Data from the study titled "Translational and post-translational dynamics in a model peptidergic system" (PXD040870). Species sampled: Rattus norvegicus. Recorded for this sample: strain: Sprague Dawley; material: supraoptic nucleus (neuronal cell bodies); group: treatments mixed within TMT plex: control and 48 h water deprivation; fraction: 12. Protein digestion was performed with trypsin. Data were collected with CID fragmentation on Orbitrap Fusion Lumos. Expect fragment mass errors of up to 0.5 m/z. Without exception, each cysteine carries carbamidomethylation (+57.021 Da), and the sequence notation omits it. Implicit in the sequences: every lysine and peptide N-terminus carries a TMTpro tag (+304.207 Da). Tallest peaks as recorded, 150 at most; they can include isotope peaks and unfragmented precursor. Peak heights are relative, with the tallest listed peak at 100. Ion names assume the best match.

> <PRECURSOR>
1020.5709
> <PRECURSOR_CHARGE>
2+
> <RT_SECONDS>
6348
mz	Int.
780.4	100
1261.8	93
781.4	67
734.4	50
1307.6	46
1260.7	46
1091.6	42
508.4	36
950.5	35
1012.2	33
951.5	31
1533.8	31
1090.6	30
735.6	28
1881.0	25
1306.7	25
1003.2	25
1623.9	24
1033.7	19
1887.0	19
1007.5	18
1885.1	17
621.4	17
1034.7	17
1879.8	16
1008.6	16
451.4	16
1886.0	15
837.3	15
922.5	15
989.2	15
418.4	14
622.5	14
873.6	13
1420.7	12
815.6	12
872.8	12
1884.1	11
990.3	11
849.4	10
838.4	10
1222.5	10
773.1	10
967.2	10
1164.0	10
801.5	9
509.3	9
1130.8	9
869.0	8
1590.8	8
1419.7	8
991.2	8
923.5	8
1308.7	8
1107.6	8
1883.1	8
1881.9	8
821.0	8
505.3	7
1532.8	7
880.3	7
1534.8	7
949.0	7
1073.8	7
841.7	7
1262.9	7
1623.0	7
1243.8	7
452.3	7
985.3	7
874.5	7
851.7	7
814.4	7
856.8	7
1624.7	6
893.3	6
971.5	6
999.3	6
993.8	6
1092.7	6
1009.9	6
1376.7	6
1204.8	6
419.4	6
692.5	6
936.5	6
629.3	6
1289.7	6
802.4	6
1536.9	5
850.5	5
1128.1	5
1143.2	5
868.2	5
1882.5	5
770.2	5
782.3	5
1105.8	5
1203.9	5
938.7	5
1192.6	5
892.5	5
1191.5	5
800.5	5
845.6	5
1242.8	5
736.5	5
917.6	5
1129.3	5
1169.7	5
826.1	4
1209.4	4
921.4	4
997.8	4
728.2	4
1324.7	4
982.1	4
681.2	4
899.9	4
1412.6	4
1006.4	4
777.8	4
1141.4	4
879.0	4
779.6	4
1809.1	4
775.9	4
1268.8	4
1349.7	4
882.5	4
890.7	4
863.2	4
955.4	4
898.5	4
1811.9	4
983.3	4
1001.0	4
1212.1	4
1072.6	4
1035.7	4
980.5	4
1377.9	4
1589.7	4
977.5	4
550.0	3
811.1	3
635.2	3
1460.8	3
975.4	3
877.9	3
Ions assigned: 451.4 y1 +K | 508.4 y2 +G | 621.4 y3 +L | 734.4 y4 +L | 849.4 y5 +D | 936.5 y6 +S | 1033.7 y7 +P | 1090.6 y8 +G | 1260.7 y10 +GL | 418.4 b1 +L | 505.3 b2 +S | 780.4 b4 +CD | 837.3 b5 +G | 950.5 b6 +L | 1007.5 b7 +G | 1306.7 b10 +PSD | 1419.7 b11 +L | 1532.8 b12 +L | 1589.7 b13 +G | 1072.6 y8-H2O | 1242.8 y10-H2O | 1243.8 y10-NH3 | 922.5 a6 | 452.3 y1 iso1 | 509.3 y2 iso1 | 735.6 y4 iso1 | 838.4 b5 iso1 | 850.5 y5 iso1
Potential peptides:
1) LSCDGLGPSDLLGK [high, 99%]
Modifications: only the fixed ones; Calculated mass: 2039.1218 Da; Intensity explained: 32%; Bond coverage: 12 of 13; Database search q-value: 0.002; Residues whose order the peaks leave open: C3-D4